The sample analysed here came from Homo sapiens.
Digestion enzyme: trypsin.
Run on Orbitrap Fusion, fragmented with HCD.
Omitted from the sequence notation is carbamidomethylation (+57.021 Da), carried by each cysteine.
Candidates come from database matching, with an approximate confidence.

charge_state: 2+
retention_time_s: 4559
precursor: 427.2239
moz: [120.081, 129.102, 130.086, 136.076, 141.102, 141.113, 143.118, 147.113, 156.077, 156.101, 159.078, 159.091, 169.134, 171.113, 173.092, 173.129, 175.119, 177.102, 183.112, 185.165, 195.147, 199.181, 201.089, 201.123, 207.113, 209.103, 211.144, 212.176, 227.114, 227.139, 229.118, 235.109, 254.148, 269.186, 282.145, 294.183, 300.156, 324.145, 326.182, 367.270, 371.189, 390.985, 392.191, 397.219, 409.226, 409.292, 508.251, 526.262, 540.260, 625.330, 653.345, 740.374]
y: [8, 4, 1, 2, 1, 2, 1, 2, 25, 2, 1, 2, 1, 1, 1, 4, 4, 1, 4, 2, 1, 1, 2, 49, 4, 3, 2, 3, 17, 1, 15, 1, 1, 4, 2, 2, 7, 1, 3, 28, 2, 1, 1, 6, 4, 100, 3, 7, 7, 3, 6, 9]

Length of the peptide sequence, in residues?
The peptide is 8 residues long.

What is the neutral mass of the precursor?
Result 852.433 Da; calc: (m/z − 1.00728) × 2.

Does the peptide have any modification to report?
No modification to report.

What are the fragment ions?
201.123: a2
156.077: y1
227.114: y2
229.118: b2
300.156: internal VEA
526.262: y5
397.219: y4
326.182: y3
625.330: y6
508.251: y5-18
209.103: y2-18
282.145: internal VEA-18

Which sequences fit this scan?
DLVEAVAH (almost certain)

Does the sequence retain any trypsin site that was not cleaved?
No, none.

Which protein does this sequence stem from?
Fatty acid synthase (FASN, P49327), residues 2126 to 2133.